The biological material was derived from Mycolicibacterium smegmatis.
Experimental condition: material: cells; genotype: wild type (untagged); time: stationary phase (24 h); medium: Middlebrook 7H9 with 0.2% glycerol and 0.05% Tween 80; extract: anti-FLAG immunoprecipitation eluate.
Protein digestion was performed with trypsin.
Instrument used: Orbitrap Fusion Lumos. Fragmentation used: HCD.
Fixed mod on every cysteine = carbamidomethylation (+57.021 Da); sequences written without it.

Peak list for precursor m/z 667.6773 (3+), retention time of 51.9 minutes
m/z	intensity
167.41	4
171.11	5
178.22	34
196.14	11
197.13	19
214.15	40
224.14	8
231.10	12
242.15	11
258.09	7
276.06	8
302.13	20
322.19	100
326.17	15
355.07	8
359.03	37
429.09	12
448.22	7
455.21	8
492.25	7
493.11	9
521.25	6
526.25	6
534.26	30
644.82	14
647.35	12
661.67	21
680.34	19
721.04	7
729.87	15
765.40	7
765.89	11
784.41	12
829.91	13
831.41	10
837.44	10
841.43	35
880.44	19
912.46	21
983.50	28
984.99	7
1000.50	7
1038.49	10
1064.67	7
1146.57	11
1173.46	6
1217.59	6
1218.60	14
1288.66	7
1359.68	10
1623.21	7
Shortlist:
#1 QITEAVAAAYAAGHLPDFR [99%]
Modifications: none
Theoretical neutral mass: 2000.0116 Da
Precursor mass error: -0.8 ppm
Share of listed intensity explained: 69%
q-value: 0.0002
From protein: Polyketide synthase (pks, Q3L885)
Residues: 852-870
Protein's organism: Mycolicibacterium smegmatis
What each peak is:
int(AV): 171.11
a2: 214.15
b2-H2O: 224.14
int(TE): 231.10
b2: 242.15
int(TEA): 302.13
y2: 322.19
b3-NH3: 326.17
y8-NH3^2: 448.22
b4-NH3: 455.21
y9^2: 492.25
b5-NH3: 526.25
y4: 534.26
y12^2: 644.82
y5: 647.35
prec-H2O^3: 661.67
y13^2: 680.34
y14^2: 729.87
y15^2: 765.40
b8: 784.41
y16^2: 829.91
b17-H2O^2: 831.41
b9-H2O: 837.44
y7: 841.43
y17^2: 880.44
y8: 912.46
y9: 983.50
b10-H2O: 1000.50
y10: 1146.57
y13: 1359.68